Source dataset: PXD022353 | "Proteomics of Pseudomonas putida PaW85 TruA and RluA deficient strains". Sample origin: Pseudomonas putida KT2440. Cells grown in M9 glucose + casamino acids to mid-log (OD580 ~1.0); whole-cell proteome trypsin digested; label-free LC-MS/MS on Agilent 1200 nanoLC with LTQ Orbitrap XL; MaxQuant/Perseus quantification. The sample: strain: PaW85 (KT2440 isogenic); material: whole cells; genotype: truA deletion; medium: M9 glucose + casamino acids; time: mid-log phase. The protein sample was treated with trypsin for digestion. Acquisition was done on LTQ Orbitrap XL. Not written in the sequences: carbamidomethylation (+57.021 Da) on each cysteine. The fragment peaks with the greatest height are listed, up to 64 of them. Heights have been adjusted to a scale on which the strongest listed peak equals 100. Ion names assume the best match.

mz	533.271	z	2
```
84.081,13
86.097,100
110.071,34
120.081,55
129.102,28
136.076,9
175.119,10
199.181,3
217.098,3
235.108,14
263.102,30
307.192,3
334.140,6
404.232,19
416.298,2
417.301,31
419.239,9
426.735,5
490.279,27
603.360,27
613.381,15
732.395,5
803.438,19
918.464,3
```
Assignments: imm L/I at 86.097 | imm F at 120.081 | b2 at 263.102 | y4 at 490.279 | y5 at 603.360 | y7 at 803.438 | a2 at 235.108 | y1 at 175.119 | y3 at 419.239 | b3 at 334.140 | y6 at 732.395 | y8 at 918.464
Putative peptide: FDAEIAPFR
ID confidence: 0.99
Theoretical neutral mass: 1064.5291 Da
Cleavages seen: 7 of 8
Protein's organism: Pseudomonas putida
Precursor neutral mass: 1064.527 Da
Stretches of unproven order: P7-F8